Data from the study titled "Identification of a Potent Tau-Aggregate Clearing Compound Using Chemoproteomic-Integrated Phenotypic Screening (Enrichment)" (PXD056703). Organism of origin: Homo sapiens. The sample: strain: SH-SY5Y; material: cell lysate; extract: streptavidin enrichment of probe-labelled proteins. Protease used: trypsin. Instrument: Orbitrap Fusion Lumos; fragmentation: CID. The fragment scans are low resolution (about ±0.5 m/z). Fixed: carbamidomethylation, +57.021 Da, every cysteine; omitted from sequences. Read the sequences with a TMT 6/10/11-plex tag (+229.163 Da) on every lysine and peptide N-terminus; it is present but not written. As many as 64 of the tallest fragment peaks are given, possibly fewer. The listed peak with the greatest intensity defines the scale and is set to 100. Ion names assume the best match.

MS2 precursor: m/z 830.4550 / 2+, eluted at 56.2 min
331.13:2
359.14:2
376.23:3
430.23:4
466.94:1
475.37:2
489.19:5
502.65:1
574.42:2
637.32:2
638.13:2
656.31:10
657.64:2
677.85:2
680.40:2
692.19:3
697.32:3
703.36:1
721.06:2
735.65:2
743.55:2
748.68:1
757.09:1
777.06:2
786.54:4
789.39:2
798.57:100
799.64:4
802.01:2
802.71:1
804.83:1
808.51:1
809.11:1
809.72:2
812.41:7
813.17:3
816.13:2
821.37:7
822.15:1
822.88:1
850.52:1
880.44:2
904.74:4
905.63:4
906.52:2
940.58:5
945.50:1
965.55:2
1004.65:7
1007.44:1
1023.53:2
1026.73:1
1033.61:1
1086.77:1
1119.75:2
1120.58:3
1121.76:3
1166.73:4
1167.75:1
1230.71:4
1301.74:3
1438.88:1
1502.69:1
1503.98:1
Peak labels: 376.23 is y1, 430.23 is b2, 656.31 is b4, 821.37 is parent-H2O(2+), 1004.65 is y7, 1230.71 is y9, 1301.74 is y10
Ranking:
1. EAPEPGM(+15.99)EVVK: 0.99
Explained intensity: 15% | Backbone bonds with an ion: 4 of 10 | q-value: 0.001